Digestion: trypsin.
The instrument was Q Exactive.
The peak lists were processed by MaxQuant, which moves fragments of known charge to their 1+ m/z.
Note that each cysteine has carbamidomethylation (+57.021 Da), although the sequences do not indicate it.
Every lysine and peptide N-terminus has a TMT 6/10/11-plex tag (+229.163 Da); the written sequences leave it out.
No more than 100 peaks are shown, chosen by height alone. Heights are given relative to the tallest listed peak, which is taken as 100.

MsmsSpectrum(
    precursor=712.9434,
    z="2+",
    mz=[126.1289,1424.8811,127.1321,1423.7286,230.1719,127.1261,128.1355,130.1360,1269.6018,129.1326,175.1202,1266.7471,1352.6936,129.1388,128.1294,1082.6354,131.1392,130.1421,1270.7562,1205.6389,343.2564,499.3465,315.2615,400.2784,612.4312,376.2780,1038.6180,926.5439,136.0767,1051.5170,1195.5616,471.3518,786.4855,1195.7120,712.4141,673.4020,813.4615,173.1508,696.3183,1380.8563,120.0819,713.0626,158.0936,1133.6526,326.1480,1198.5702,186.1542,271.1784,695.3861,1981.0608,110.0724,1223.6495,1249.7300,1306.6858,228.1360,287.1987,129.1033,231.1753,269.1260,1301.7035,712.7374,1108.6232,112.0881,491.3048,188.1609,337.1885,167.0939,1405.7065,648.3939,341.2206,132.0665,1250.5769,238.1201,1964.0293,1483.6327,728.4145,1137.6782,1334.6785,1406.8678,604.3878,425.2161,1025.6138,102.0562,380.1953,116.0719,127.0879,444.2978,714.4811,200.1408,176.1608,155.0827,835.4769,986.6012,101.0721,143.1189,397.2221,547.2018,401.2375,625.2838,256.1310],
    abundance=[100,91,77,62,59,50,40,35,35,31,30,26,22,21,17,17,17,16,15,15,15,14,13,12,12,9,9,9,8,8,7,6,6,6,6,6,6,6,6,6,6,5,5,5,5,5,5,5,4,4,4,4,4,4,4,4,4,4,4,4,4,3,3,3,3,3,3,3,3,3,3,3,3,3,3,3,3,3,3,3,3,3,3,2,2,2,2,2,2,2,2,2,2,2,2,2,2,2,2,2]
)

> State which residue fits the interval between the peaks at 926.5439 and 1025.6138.
Taking the difference yields 99.0699, in agreement with valine (V), residue mass 99.0684.

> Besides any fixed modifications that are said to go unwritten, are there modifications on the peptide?
None to report.

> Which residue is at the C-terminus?
The residue is arginine (R).

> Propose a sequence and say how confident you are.
LGVLTPGNGVLR
Chance of being right: 99%
Close rivals: nothing close

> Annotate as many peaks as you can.
112.09: imm. R-17 | 126.13: tag reporter | 127.13: tag reporter | 127.13: tag reporter | 128.13: tag reporter | 128.14: tag reporter | 129.13: tag reporter | 129.14: tag reporter | 130.14: tag reporter | 130.14: tag reporter | 131.14: tag reporter | 158.09: y1-17 | 175.12: y1 | 230.17: intact tag | 231.18: intact tag iso1 | 238.12: int(TPG-18) | 256.13: int(TPG) | 269.13: int(PGN) | 271.18: y2-17 | 315.26: a1 | 326.15: int(PGNG) | 343.26: b1 | 400.28: b2 | 425.22: int(PGNGV) | 444.30: y4 | 471.35: a3 | 499.35: b3 | 612.43: b4 | 695.39: y7-17 | 813.46: y8 | 926.54: y9 | 1025.61: y10 | 1038.62: b9 | 1082.64: y11 | 1137.68: b10 | 1424.88: p

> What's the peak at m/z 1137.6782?
m/z 1137.6782 is b10: the first 10 residues (LGVLTPGNGV), charge 1+.

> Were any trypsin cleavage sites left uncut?
Missed sites: 0.

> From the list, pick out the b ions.
b1, b2, b3, b4, b9 and b10.